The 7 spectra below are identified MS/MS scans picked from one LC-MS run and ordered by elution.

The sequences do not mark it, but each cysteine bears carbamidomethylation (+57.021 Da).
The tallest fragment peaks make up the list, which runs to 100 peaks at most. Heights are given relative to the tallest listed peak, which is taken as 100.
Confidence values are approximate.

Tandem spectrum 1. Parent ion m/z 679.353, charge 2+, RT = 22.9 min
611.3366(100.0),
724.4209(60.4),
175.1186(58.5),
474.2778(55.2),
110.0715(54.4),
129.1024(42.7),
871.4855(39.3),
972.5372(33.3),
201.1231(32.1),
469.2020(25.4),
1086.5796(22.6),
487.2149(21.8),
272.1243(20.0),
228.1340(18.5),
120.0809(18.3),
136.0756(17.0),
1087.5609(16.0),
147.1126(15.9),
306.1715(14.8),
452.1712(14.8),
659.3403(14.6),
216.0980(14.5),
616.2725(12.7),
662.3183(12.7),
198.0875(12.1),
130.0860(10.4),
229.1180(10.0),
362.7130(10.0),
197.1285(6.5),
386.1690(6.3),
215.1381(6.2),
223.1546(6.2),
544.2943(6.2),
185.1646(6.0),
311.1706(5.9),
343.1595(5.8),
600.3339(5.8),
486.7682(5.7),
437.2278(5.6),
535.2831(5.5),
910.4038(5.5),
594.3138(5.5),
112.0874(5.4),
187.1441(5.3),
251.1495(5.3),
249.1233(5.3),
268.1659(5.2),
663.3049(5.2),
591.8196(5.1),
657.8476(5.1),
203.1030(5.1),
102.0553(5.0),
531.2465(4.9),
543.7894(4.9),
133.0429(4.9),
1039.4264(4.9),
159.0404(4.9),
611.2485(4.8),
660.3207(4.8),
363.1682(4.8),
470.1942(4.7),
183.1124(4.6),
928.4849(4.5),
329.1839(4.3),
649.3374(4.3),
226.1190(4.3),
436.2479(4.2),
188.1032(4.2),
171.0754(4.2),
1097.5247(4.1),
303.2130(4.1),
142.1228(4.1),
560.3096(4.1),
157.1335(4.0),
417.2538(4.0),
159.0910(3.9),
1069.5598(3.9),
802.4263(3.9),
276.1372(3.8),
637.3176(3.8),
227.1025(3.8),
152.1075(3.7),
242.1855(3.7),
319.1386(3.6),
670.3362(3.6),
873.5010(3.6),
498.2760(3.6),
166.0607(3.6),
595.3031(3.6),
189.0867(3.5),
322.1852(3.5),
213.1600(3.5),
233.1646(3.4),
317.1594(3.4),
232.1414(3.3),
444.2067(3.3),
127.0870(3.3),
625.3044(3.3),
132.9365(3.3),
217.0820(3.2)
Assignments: 175.1186 [y1], 303.2130 [y2], 417.2538 [y3], 474.2778 [y4], 611.3366 [y5], 306.1715 [y5(2+)], 724.4209 [y6], 362.7130 [y6(2+)], 871.4855 [y7], 436.2479 [y7(2+)], 972.5372 [y8], 486.7682 [y8(2+)], 1086.5796 [y9], 543.7894 [y9(2+)], 600.3339 [y10(2+)], 159.0404 [b1], 272.1243 [b2], 386.1690 [b3], 487.2149 [b4], 594.3138 [y5-NH3], 1069.5598 [y9-NH3], 535.2831 [y9-NH3(2+)], 591.8196 [y10-NH3(2+)], 469.2020 [b4-H2O], 616.2725 [b5-H2O], 188.1032 [internal NT-CO], 198.0875 [internal NT-H2O], 216.0980 [internal NT], 223.1546 [internal IH-CO], 228.1340 [internal IN], 249.1233 [internal TF], 251.1495 [internal IH], 311.1706 [internal INT-H2O], 329.1839 [internal INT], 363.1682 [internal NTF], 437.2278 [internal HGNK], 110.0715 [imm(H)], 112.0874 [imm(R-NH3)], 120.0809 [imm(F)], 544.2943 [y9(2+) M+1]
Peptide matches:
#1 [Carbamyl]-DINTFIHGNKR (confidence 99%)
Mods: carbamylation on the N-terminus
Bond coverage: 10 of 10

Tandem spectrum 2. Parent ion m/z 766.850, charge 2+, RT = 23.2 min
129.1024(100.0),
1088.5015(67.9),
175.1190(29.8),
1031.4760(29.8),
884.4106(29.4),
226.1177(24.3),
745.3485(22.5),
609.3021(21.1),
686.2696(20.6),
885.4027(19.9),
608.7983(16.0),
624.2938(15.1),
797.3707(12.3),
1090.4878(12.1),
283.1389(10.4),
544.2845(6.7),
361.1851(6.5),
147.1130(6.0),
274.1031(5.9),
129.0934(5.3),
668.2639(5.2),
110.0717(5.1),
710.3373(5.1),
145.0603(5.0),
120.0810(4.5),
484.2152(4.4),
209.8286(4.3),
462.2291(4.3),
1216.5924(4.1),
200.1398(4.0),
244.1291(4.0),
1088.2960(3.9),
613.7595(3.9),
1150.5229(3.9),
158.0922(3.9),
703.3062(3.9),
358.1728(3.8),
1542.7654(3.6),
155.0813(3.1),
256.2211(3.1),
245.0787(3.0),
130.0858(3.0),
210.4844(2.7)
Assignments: 175.1190 [y1], 361.1851 [y3], 462.2291 [y4], 609.3021 [y5], 710.3373 [y6], 797.3707 [y7], 884.4106 [y8], 1031.4760 [y9], 1088.5015 [y10], 1216.5924 [y11], 608.7983 [y11(2+)], 145.0603 [b1], 158.0922 [y1-NH3], 484.2152 [b5-H2O], 244.1291 [internal DK], 358.1728 [internal GDKG], 120.0810 [imm(F)]
Peptide matches:
#1 [Carbamyl]-TGDKGFSSTFTGER (confidence 99%)
Mods: carbamylation on the N-terminus
Bond coverage: 11 of 13

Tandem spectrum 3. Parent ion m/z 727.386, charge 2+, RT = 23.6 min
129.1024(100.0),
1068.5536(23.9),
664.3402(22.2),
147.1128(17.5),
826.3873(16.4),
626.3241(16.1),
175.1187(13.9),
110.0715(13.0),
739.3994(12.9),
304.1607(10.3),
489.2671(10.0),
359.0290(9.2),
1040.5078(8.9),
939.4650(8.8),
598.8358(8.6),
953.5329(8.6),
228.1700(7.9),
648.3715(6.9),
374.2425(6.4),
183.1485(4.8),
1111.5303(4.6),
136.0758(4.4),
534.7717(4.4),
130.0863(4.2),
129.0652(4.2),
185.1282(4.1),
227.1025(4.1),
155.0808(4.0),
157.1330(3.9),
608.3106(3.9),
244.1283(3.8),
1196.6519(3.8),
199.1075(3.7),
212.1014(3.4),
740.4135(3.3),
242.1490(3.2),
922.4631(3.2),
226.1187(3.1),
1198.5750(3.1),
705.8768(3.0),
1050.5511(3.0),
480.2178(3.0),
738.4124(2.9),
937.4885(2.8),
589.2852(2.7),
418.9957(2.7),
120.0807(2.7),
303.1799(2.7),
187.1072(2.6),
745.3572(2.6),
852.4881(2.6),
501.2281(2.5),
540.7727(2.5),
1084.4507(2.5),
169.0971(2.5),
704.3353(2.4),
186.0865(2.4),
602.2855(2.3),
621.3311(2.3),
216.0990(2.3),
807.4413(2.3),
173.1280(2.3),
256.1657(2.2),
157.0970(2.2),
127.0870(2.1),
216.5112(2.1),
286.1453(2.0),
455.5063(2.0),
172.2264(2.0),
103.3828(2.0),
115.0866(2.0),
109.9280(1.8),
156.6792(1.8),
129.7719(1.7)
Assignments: 147.1128 [y1], 374.2425 [y3], 489.2671 [y4], 626.3241 [y5], 739.3994 [y6], 852.4881 [y7], 953.5329 [y8], 1068.5536 [y9], 1196.6519 [y10], 598.8358 [y10(2+)], 648.3715 [y11(2+)], 501.2281 [b4], 602.2855 [b5], 540.7727 [b9(2+)], 129.1024 [y1-H2O], 130.0863 [y1-NH3], 608.3106 [y5-H2O], 1050.5511 [y9-H2O], 589.2852 [b10-NH3(2+)], 480.2178 [internal LHDN], 110.0715 [imm(H)]
Peptide matches:
#1 [Carbamyl]-DVKDTILHDNLK (confidence 99%)
Mods: carbamylation on the N-terminus
Bond coverage: 10 of 11

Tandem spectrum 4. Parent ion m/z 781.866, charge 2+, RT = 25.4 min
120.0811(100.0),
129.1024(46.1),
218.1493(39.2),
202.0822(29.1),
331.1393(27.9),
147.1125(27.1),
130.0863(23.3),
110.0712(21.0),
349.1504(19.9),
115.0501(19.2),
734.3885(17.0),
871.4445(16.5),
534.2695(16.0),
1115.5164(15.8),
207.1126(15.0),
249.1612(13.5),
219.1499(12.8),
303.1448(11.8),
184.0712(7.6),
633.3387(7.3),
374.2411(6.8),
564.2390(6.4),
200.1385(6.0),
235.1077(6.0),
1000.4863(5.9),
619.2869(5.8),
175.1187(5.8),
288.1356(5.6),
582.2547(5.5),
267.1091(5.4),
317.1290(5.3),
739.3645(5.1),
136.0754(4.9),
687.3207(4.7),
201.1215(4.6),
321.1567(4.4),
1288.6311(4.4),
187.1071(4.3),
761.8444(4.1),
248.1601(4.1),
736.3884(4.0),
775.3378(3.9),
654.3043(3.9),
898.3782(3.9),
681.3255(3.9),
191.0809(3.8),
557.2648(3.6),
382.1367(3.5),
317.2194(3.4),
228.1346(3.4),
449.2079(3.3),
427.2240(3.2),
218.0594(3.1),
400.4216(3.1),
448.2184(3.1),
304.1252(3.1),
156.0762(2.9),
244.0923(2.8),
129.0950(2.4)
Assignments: 147.1125 [y1], 218.1493 [y2], 317.2194 [y3], 374.2411 [y4], 534.2695 [y5], 633.3387 [y6], 734.3885 [y7], 871.4445 [y8], 1000.4863 [y9], 1115.5164 [y10], 681.3255 [y12(2+)], 115.0501 [b1], 202.0822 [b2], 349.1504 [b3], 448.2184 [b4], 129.1024 [y1-H2O], 130.0863 [y1-NH3], 200.1385 [y2-H2O], 201.1215 [y2-NH3], 427.2240 [y8-H2O(2+)], 184.0712 [b2-H2O], 331.1393 [b3-H2O], 321.1567 [a3], 207.1126 [internal SF-CO], 218.0594 [internal CG], 228.1346 [internal GVA], 235.1077 [internal SF], 267.1091 [internal EH], 317.1290 [internal VCG], 382.1367 [internal DEH], 110.0712 [imm(H)], 120.0811 [imm(F)], 219.1499 [y2 M+1]
Peptide matches:
#1 [Carbamyl]-ASFVDEHTVCGVAK (confidence 99%)
Mods: carbamylation on the N-terminus
Bond coverage: 13 of 13

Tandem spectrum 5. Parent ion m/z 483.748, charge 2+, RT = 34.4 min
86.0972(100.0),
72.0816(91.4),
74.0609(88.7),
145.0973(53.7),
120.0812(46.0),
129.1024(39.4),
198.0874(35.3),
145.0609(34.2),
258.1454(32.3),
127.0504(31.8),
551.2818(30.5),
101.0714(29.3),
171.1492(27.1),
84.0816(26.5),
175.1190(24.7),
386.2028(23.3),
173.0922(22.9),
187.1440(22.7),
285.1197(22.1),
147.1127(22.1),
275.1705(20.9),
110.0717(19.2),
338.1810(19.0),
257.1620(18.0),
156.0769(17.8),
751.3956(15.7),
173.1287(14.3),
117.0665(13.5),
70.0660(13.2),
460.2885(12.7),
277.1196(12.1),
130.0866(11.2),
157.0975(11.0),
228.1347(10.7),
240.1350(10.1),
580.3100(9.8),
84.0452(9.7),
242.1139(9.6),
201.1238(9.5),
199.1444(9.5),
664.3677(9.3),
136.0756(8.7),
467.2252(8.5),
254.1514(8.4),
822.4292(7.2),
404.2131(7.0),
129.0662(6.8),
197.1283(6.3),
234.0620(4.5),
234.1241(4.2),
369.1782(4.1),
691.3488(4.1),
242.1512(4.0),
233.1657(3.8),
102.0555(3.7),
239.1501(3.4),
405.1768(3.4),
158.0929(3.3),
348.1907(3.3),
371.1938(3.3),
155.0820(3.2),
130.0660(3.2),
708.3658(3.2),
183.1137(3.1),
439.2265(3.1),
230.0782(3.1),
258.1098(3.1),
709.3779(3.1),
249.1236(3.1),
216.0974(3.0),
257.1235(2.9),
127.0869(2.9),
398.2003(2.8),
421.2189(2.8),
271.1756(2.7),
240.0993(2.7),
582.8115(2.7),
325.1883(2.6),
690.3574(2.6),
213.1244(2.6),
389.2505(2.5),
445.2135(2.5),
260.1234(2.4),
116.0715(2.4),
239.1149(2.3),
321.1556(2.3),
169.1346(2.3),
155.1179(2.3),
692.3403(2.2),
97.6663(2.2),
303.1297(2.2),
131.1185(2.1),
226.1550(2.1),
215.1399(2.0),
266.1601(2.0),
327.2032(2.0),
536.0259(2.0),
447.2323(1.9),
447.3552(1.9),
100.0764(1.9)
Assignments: 147.1127 [y1], 275.1705 [y2], 404.2131 [y3], 551.2818 [y4], 664.3677 [y5], 751.3956 [y6], 822.4292 [y7], 145.0609 [b1], 216.0974 [b2], 303.1297 [b3], 129.1024 [y1-H2O], 130.0866 [y1-NH3], 257.1620 [y2-H2O], 258.1454 [y2-NH3], 386.2028 [y3-H2O], 198.0874 [b2-H2O], 285.1197 [b3-H2O], 398.2003 [b4-H2O], 117.0665 [a1], 348.1907 [internal SLF], 405.1768 [internal FEQ], 74.0609 [imm(T)], 84.0452 [imm(E-H2O)], 84.0816 [imm(K-NH3)], 86.0972 [imm(L/I)], 101.0714 [imm(Q)], 102.0555 [imm(E)], 120.0812 [imm(F)]
Peptide matches:
#1 [Carbamyl]-TASLFEQK (confidence 99%)
Mods: carbamylation on the N-terminus
Bond coverage: 7 of 7

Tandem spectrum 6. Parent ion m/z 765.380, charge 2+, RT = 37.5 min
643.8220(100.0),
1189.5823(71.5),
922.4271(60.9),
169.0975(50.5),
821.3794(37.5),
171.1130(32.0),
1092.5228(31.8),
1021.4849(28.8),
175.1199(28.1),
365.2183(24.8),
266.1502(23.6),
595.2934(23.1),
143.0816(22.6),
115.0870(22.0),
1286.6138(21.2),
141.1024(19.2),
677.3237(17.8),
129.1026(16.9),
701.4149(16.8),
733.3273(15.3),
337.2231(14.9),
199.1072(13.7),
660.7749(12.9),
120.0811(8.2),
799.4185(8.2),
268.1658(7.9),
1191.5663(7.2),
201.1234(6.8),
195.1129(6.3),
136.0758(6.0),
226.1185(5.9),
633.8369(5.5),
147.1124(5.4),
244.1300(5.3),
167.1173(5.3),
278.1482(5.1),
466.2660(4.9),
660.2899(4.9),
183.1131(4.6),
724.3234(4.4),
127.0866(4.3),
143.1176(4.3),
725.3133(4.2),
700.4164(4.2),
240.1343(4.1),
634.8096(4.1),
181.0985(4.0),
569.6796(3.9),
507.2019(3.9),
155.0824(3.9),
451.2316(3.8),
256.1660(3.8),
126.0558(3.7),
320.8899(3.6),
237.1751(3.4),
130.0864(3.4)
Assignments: 175.1199 [y1], 451.2316 [y3], 677.3237 [y5], 821.3794 [y7], 922.4271 [y8], 1021.4849 [y9], 1092.5228 [y10], 1189.5823 [y11], 595.2934 [y11(2+)], 1286.6138 [y12], 643.8220 [y12(2+)], 143.0816 [b1], 244.1300 [b2], 660.2899 [y5-NH3], 634.8096 [y12-H2O(2+)], 226.1185 [b2-H2O], 115.0870 [a1], 141.1024 [internal PA-CO], 143.1176 [internal AV-CO], 167.1173 [internal PP-CO], 169.0975 [internal PA], 171.1130 [internal AV], 181.0985 [internal TP-H2O], 183.1131 [internal VT-H2O], 195.1129 [internal PP], 199.1072 [internal TP], 201.1234 [internal VT], 266.1502 [internal PPA], 268.1658 [internal PAV], 365.2183 [internal PPAV], 466.2660 [internal PPAVT], 120.0811 [imm(F)]
Peptide matches:
#1 [Carbamyl]-VTPPAVTGSPEFER (confidence 99%)
Mods: carbamylation on the N-terminus
Bond coverage: 10 of 13

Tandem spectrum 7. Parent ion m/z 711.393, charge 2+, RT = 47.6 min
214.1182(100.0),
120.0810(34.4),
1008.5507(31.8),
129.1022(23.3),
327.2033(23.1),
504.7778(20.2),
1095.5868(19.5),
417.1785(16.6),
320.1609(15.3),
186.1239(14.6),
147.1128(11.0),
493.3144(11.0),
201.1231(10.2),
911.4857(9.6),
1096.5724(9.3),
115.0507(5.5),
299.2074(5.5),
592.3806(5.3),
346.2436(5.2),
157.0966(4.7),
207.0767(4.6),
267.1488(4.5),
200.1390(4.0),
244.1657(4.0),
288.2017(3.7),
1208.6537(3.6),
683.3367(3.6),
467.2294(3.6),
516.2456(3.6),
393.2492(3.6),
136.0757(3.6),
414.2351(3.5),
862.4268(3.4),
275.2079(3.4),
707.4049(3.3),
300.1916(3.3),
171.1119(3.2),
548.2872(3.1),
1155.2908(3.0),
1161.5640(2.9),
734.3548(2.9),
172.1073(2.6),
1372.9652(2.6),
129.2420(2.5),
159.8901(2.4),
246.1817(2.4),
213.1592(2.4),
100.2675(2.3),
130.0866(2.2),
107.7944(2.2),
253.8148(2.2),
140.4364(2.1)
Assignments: 147.1128 [y1], 275.2079 [y2], 346.2436 [y3], 493.3144 [y4], 592.3806 [y5], 707.4049 [y6], 911.4857 [y8], 1008.5507 [y9], 504.7778 [y9(2+)], 1095.5868 [y10], 548.2872 [y10(2+)], 1208.6537 [y11], 115.0507 [b1], 214.1182 [b2], 327.2033 [b3], 414.2351 [b4], 129.1022 [y1-H2O], 130.0866 [y1-NH3], 186.1239 [a2], 299.2074 [a3], 200.1390 [internal AK], 201.1231 [internal IS], 213.1592 [internal VI], 300.1916 [internal VIS], 417.1785 [internal PGFD], 516.2456 [internal PGFDV], 120.0810 [imm(F)]
Peptide matches:
#1 [Carbamyl]-AVISPGFDVFAKK (confidence 99%)
Mods: carbamylation on the N-terminus
Bond coverage: 11 of 12

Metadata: Sample: Homo sapiens. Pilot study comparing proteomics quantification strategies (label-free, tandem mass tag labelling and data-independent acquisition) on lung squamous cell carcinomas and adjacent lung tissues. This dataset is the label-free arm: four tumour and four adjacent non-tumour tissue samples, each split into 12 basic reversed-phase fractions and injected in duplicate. Conditions of this sample: material: lung tissue; clinical group: lung squamous cell carcinoma tumor; method: label-free LC-MS/MS, Q Exactive, basic reversed-phase fractionation; fraction: bRPLC fraction 08. Proteolysis was carried out with trypsin. Ions fragmented via HCD.